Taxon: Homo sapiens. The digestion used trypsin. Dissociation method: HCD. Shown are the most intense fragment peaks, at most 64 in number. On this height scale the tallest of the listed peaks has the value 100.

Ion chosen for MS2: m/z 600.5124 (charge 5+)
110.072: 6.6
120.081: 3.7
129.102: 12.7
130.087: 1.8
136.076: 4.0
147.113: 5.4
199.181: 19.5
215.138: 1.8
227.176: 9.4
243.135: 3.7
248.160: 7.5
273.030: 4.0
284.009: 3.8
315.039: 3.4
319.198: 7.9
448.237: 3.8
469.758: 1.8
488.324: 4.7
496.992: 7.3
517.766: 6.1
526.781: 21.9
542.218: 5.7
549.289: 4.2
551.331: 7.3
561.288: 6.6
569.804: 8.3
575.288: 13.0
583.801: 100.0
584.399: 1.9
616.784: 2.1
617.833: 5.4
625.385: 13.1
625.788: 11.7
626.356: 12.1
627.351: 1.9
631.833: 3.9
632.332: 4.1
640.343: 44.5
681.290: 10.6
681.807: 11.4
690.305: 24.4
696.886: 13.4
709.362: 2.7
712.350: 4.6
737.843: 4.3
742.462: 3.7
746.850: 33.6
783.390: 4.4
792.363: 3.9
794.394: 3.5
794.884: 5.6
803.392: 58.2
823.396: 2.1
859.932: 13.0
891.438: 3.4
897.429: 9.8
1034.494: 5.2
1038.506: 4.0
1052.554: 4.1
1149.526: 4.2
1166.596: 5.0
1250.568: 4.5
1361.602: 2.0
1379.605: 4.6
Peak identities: {"y1": 147.113, "y2": 248.160, "y3": 319.198, "y4": 448.237, "y5": 549.289, "y6": 712.350, "y7": 783.390, "y8": 897.429, "y9": 1034.494, "y10": 1149.526, "y11": 1250.568, "y11^2": 625.788, "y12": 1379.605, "y12^2": 690.305, "y13^2": 746.850, "y14^2": 803.392, "y15^2": 859.932, "b4": 488.324, "b5": 625.385, "b8^2": 469.758, "b9": 1052.554, "b9^2": 526.781, "b10": 1166.596, "b10^2": 583.801, "b11^2": 640.343, "b12^2": 696.886, "y1-18": 129.102, "y1-17": 130.087, "y11-18^2": 616.784, "y12-18": 1361.602, "y13-18^2": 737.843, "y14-18^2": 794.394, "y14-17^2": 794.884, "b10-17^2": 575.288, "b11-17^2": 631.833, "int LI-28": 199.181, "int IE-28": 215.138, "int LI": 227.176, "int IE": 243.135, "int PESNN": 542.218, "immonium H": 110.072, "immonium F": 120.081, "immonium Y": 136.076, "b11-17^2 M+1": 632.332}
Candidates:
1. KFVIHPESNNLIIIETDHNAYTEATK as its M+1 isotope (0.90)
Modifications: none
Calculated mass: 2996.5244 Da
Bond coverage: 20 of 25
Precursor neutral mass: 2997.526 Da (M+1 peak)
Order taken from the database: K1-I4, P6-S8